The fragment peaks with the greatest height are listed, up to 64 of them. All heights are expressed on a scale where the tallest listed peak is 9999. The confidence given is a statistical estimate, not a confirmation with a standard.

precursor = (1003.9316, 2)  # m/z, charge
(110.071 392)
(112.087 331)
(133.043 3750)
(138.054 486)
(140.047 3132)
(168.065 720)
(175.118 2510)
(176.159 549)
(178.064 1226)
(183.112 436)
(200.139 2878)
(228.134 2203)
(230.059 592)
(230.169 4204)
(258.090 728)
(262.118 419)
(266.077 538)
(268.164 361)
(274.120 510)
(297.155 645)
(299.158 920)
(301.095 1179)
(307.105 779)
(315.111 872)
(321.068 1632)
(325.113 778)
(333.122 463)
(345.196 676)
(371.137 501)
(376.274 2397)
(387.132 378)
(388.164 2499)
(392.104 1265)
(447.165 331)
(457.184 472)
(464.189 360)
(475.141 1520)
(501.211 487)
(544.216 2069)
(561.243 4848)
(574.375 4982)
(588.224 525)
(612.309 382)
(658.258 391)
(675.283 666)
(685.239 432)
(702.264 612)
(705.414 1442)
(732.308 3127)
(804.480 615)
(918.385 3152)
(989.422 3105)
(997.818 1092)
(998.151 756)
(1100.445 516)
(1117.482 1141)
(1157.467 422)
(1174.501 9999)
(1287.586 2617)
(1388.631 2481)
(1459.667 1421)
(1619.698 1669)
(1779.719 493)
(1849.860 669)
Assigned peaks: y1 at 175.12, y3 at 464.19, y4 at 561.24, y5 at 675.28, y6 at 732.31, y7 at 918.39, y8 at 989.42, y9 at 1117.48, y10 at 1174.50, y11 at 1287.59, y12 at 1388.63, y13 at 1459.67, y14 at 1619.70, y15 at 1779.72, b2 at 228.13, b3 at 388.16, y3-NH3 at 447.17, y4-NH3 at 544.22, y5-NH3 at 658.26, y9-NH3 at 1100.45, y10-NH3 at 1157.47, b3-NH3 at 371.14, b6-H2O at 702.26, a2 at 200.14, int(PC[Carbamidomethyl]) at 258.09, int(LC[Carbamidomethyl]) at 274.12, int(C[Carbamidomethyl]AT-H2O) at 315.11, int(C[Carbamidomethyl]C[Carbamidomethyl]) at 321.07, int(C[Carbamidomethyl]AT) at 333.12, int(PC[Carbamidomethyl]E) at 387.13, int(C[Carbamidomethyl]C[Carbamidomethyl]A) at 392.10, Imm-R-NH3 at 112.09, Imm-C(cam) at 133.04
Proposed sequence: NLC[Carbamidomethyl]C[Carbamidomethyl]ATIGQAWGNPC[Carbamidomethyl]ER
ID confidence: secure
Formula: C81H127N27O27S3
Share of listed intensity explained: 64%
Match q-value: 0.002
From protein: Uncharacterized protein (NEMVEDRAFT_v1g11770, A7SBY8)
Taxon: Nematostella vectensis
Precursor neutral mass: 2005.849 Da

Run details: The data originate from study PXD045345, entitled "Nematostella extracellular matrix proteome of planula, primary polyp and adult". Sample source (organism): Nematostella vectensis. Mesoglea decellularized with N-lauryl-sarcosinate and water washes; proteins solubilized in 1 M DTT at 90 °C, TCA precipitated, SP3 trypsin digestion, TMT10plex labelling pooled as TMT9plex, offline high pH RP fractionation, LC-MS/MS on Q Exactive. The sample: material: decellularized mesoglea (extracellular matrix). Proteolysis was carried out with trypsin. Analysis was carried out on Q Exactive.